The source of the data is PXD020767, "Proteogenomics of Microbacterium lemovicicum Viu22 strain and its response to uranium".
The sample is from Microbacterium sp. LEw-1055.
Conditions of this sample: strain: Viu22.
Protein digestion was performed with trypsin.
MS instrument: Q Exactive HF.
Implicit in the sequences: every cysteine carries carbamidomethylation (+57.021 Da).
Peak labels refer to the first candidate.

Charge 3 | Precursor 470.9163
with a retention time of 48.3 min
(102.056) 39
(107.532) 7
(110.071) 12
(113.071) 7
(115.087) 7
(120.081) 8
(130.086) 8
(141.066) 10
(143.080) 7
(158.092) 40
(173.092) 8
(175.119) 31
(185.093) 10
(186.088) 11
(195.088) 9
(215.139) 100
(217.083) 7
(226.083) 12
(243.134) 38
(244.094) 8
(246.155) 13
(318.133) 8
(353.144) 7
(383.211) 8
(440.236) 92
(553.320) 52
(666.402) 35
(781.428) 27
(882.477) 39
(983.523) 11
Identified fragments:
mz,ion
175.119,y1 +R
246.155,y2 +A
383.211,y3 +H
440.236,y4 +G
553.320,y5 +L
666.402,y6 +L
781.428,y7 +D
882.477,y8 +T
983.523,y9 +T
243.134,b2 +LE
158.092,y1-17
215.139,a2
173.092,int. AT
186.088,int. NA
195.088,int. GH
217.083,int. TD
226.083,int. EN-18
244.094,int. EN
102.056,imm E
110.071,imm H
Ranked matches:
1. LENATTDLLGHAR (0.99)
PTMs: none
Calculated monoisotopic mass: 1409.7263 Da
Precursor error: +0.6 ppm
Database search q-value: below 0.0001
Precursor neutral mass: 1409.727 Da
Stretches of unproven order: L1-E2, N3-A4